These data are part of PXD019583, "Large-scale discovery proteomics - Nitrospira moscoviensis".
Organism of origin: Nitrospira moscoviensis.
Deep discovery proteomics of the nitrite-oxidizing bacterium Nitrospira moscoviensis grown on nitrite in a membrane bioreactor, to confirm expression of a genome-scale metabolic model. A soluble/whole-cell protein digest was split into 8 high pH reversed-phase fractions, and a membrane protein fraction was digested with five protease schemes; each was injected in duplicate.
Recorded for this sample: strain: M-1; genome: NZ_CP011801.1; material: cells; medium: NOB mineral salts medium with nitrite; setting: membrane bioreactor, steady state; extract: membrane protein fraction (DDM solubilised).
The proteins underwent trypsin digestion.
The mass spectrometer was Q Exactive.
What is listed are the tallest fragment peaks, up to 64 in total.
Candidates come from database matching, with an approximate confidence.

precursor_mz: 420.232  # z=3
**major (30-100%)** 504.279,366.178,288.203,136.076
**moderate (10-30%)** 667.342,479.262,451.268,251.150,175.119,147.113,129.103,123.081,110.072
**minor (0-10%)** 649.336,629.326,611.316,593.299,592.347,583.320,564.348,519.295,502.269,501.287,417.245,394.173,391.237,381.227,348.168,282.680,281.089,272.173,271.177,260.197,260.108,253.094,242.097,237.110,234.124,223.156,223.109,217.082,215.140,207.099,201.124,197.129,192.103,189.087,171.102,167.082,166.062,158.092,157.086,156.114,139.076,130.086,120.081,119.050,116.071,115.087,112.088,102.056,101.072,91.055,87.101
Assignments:
102.056: Imm-E
110.072: Imm-H
112.088: Imm-R-17
136.076: Imm-Y
158.092: y1-17
175.119: y1
189.087: internal SE-28
217.082: internal SE
223.156: a2
251.150: b2
253.094: internal HD
271.177: y2-17
288.203: y2
348.168: b3-18
366.178: b3
417.245: y3
451.268: a4
479.262: b4
504.279: y4
564.348: a5
592.347: b5
649.336: y5-18
667.342: y5
Potential peptides:
1. LHDIIYSELR (0.99)
Modified residues: none; Elemental formula: C57H91N15O17; Matched intensity: 68%; Bonds covered: 8 of 9; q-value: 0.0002; Protein match: Protein HflC (hflC, A0A0K2GHW4); Protein's organism: Nitrospira moscoviensis; Neutral mass: 1257.674 Da; Residues the ladder does not order: L1-H2